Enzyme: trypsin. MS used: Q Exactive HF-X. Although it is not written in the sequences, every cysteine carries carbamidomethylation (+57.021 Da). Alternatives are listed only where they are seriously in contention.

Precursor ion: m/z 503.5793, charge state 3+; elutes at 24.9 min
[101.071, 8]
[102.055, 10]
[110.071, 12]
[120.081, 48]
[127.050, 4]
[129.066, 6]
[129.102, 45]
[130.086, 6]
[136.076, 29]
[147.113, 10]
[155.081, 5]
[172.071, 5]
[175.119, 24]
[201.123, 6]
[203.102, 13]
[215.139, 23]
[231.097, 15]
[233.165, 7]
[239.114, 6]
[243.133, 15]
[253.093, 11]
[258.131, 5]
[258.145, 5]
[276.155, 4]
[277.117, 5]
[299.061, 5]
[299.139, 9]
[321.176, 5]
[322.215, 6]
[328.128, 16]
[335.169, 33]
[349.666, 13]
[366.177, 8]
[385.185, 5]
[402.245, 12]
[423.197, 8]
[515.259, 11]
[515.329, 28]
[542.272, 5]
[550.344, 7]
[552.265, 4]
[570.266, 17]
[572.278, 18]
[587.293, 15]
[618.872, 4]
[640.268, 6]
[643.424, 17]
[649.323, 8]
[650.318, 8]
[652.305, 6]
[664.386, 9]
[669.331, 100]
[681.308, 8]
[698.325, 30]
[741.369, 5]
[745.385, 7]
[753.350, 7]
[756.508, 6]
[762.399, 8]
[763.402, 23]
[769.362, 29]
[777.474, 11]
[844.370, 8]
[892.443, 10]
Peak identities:
101.071  imm(Q)
110.071  imm(H)
120.081  imm(F)
127.050  b2++
155.081  int. PG
175.119  y1+
253.093  b2+
258.131  y4++
335.169  y6++
349.666  b6++
366.177  b3+
385.185  b7++
423.197  b4+
515.259  y4+
542.272  a5+
570.266  b5+
572.278  y5+
652.305  y6-NH3+
669.331  y6+
698.325  b6+
741.369  a7+
769.362  b7+
Match: DHLGFQAAPGPQDR
How sure: very strong
Also possible: nothing close
Mods: none
Formula: C65H97N21O21
Bond coverage: 10 of 13
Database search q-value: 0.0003
Residues whose order the peaks leave open: D1-H2, P11-D13